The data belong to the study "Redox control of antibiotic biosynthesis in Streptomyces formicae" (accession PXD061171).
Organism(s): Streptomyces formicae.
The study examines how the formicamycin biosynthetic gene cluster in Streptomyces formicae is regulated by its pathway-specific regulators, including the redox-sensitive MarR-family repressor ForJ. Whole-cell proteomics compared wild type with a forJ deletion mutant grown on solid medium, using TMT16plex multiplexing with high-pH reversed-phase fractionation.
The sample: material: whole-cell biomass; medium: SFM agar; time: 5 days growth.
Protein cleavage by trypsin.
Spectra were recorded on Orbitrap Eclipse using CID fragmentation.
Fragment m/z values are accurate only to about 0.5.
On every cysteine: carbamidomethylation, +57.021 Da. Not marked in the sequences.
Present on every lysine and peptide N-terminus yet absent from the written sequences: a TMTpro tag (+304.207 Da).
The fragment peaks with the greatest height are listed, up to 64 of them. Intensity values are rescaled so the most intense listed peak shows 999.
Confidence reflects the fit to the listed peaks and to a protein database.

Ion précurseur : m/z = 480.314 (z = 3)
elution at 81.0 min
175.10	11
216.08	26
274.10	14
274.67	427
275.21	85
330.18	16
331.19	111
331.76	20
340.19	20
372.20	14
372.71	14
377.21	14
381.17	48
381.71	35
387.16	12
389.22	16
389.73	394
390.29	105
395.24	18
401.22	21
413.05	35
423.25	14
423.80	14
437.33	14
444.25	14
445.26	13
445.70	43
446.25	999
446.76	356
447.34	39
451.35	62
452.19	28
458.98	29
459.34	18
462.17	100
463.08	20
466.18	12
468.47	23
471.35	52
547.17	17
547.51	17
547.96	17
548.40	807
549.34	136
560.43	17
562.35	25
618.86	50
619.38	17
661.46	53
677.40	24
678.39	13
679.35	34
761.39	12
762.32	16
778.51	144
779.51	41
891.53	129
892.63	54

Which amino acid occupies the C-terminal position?
K, that is, lysine.

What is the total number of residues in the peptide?
It has 7 residues.

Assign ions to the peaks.
274.67 = y2++, 331.19 = y3++ or b3-H2O++, 389.73 = b4++, 446.25 = b5++, 451.35 = y1, 548.40 = y2, 549.34 = y2 iso1, 562.35 = b2-H2O, 679.35 = b3, 778.51 = b4, 779.51 = b4 iso1, 891.53 = b5, 892.63 = b5 iso1

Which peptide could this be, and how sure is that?
FQVVLPK
Confidence in the match: 98%
Other contenders: -

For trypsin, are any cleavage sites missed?
It has none.

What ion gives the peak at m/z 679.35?
The peak at m/z 679.35 belongs to b3, i.e. the first 3 residues (FQV), charge 1+.